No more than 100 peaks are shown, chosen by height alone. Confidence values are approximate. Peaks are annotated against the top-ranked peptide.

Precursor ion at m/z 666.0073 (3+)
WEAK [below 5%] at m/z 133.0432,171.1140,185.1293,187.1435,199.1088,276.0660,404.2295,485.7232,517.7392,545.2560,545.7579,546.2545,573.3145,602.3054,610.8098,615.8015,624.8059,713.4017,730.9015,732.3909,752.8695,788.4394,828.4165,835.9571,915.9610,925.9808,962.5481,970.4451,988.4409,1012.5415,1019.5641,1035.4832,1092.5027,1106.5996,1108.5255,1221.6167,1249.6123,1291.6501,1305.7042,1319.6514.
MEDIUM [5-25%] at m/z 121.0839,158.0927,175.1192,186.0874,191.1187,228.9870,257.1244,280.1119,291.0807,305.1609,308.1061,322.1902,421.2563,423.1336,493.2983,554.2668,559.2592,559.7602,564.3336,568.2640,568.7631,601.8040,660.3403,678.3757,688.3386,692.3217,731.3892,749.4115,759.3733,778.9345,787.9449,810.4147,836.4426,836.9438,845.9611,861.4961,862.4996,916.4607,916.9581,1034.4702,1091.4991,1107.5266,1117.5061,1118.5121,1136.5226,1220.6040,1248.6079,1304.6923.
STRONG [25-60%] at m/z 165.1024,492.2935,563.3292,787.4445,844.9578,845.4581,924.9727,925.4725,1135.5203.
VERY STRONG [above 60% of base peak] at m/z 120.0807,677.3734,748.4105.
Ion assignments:
175.1192,y1 +R
322.1902,y2 +F
421.2563,y3 +V
492.2935,y4 +A
563.3292,y5 +A
677.3734,y6 +N
748.4105,y7 +A
861.4961,y8 +L
962.5481,y9 +T
1019.5641,y10 +G
1106.5996,y11 +S
1304.6923,y13 +PT
730.9015,y14^2 +R
787.4445,y15^2 +L
844.9578,y16^2 +D
924.9727,y17^2 +C[Carbamidomethyl]
308.1061,b2 +FC[Carbamidomethyl]
423.1336,b3 +D
692.3217,b5 +LR
1034.4702,b9
517.7392,b9^2
1135.5203,b10 +T
568.2640,b10^2
1248.6079,b11 +L
624.8059,b11^2
1319.6514,b12 +A
752.8695,b14^2 +NA
158.0927,y1-17
305.1609,y2-17
404.2295,y3-17
731.3892,y7-17
778.9345,y15-17^2
835.9571,y16-18^2
836.4426,y16-17^2
915.9610,y17-18^2
916.4607,y17-17^2
1117.5061,b10-18
559.2592,b10-18^2
615.8015,b11-18^2
280.1119,a2
1107.5266,a10
1220.6040,a11
1291.6501,a12
171.1140,internal AV
185.1293,internal LA
186.0874,internal AN
199.1088,internal PT
257.1244,internal ANA
276.0660,internal C[Carbamidomethyl]D
120.0807,imm. F
133.0432,imm. C(cam)
121.0839,imm. F 13C
493.2983,y4 13C
559.7602,b10-18^2 13C
564.3336,y5 13C
568.7631,b10^2 13C
678.3757,y6 13C
732.3909,y7-17 13C
749.4115,y7 13C
787.9449,y15^2 13C
788.4394,y15^2 13C2
836.9438,y16-17^2 13C
845.4581,y16^2 13C
845.9611,y16^2 13C2
862.4996,y8 13C
916.9581,y17-17^2 13C
925.4725,y17^2 13C
925.9808,y17^2 13C2
1108.5255,a10 13C
1118.5121,b10-18 13C
1136.5226,b10 13C
1221.6167,a11 13C
1249.6123,b11 13C
1305.7042,y13 13C
Call: FC[Carbamidomethyl]DLRPTSGTLANAAVFR
Probability: 0.99
Molecular formula: C87H138N26O26S | Precursor mass error: +0.2 ppm | Bond coverage: 16 of 17 | Observed mass: 1995.000 Da | Residues the ladder does not order: P6-T7

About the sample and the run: Sample details: organism: Metallosphaera javensis; material: whole cells; treatment: none (host monoculture). The proteins underwent trypsin digestion. Mass spectrometer Orbitrap Exploris 480, fragmentation HCD.